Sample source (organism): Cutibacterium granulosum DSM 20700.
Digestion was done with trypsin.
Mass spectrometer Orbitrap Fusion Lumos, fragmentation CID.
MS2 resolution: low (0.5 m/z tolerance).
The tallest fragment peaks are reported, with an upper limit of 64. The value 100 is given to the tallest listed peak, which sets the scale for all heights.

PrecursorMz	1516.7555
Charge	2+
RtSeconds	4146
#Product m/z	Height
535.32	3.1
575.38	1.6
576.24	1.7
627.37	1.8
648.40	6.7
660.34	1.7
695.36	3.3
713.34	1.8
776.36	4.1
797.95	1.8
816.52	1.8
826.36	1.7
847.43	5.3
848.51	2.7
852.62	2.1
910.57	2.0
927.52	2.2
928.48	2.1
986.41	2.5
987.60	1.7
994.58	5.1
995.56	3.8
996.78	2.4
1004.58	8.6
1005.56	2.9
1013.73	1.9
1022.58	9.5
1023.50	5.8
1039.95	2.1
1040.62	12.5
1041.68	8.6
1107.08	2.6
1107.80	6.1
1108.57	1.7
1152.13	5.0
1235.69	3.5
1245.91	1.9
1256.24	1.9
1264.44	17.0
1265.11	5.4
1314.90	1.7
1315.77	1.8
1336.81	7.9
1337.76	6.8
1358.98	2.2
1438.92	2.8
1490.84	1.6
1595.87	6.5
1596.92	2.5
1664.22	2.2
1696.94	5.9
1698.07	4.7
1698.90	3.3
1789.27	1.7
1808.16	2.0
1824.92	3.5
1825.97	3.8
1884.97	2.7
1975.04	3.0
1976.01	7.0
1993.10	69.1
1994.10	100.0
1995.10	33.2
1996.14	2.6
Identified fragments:
  1994.10 y18+ iso1
  1993.10 y18+
  1264.44 y23++
  1040.62 b10+
  1022.58 b10-H2O+
  1041.68 b10+ iso1
  1976.01 y18-NH3+
  648.40 y5+
  1595.87 y14+
  1107.80 y9+
  847.43 y7+
  994.58 y8+
  776.36 y6+
  1825.97 y16+ iso1
  995.56 y8+ iso1
  1235.69 y10+
  1824.92 y16+
  1975.04 y18-H2O+
  848.51 y7+ iso1
  1596.92 y14+ iso1
  927.52 b9+
  910.57 b9-NH3+
  1490.84 y13-H2O+
Assignment: TTDSTPQPVIPAQTSGDTQLFAQSWISR (confidence 99%)
Modifications: none; Elemental formula: C132H206N36O46; Precursor mass error: +2.6 ppm; Share of listed intensity explained: 65%; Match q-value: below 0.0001; Measured neutral mass: 3031.496 Da; Residues whose order the peaks leave open: T1-T5, P6-V9, P11-A12, Q13-T14, S15-T18, S24-R28